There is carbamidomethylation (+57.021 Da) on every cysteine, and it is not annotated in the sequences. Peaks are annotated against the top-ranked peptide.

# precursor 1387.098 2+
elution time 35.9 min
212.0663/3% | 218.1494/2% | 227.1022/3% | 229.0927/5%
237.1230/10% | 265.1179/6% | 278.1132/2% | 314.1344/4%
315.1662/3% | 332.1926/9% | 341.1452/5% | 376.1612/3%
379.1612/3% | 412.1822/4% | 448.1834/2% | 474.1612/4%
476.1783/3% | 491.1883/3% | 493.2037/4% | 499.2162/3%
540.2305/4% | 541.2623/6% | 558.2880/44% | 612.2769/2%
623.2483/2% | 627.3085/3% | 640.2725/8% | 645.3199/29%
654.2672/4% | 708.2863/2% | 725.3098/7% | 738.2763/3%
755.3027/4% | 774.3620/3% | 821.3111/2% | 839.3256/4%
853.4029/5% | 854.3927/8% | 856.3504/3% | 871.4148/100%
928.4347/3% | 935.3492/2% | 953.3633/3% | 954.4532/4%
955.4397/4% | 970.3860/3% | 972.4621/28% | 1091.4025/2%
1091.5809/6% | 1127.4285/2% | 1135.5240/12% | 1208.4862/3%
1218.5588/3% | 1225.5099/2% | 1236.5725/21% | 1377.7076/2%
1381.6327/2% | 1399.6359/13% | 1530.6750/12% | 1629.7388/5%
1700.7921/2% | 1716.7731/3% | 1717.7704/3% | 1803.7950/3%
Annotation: y2 = 218.1494, int PE = 227.1022, int NN = 229.0927, a2 = 237.1230, b2 = 265.1179, int YN = 278.1132, int PES = 314.1344, y3-NH3 = 315.1662, y3 = 332.1926, int PEN = 341.1452, int NNF = 376.1612, b3 = 379.1612, int PENA = 412.1822, b4-NH3 = 476.1783, int NNFD = 491.1883, b4 = 493.2037, int PESPE = 540.2305, y5-NH3 = 541.2623, y5 = 558.2880, a5 = 612.2769, b5-NH3 = 623.2483, y6-H2O = 627.3085, b5 = 640.2725, y6 = 645.3199, b6-NH3 = 738.2763, b6 = 755.3027, y7 = 774.3620, b7-NH3 = 839.3256, y8-H2O = 853.4029, y8-NH3 = 854.3927, b7 = 856.3504, y8 = 871.4148, b8-NH3 = 953.3633, y9-H2O = 954.4532, y9-NH3 = 955.4397, b8 = 970.3860, y9 = 972.4621, b10-NH3 = 1127.4285, y10 = 1135.5240, y11-H2O = 1218.5588, b11-H2O = 1225.5099, y11 = 1236.5725, y12-H2O = 1381.6327, y12 = 1399.6359, y13 = 1530.6750, y14 = 1629.7388, y15 = 1716.7731, y15 iso1 = 1717.7704, y16 = 1803.7950
Peptide: TYNNFDTNSSVMYTYTPESPENAK
ID confidence: very strong, 99%
Chemical formula: C120H173N29O45S | Monoisotopic mass: 2772.1861 Da | Share of listed intensity explained: 90% | Organism: Flavobacterium johnsoniae | Residues the ladder does not order: T1-Y2, P20-E21, A23-K24

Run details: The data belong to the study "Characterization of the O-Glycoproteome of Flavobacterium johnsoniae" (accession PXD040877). The material is from Flavobacterium johnsoniae UW101. Experimental condition: strain: UW101; extract: SDS-PAGE gel bands, trypsin digest. The protein sample was treated with trypsin for digestion. Source instrument: Orbitrap Fusion Lumos.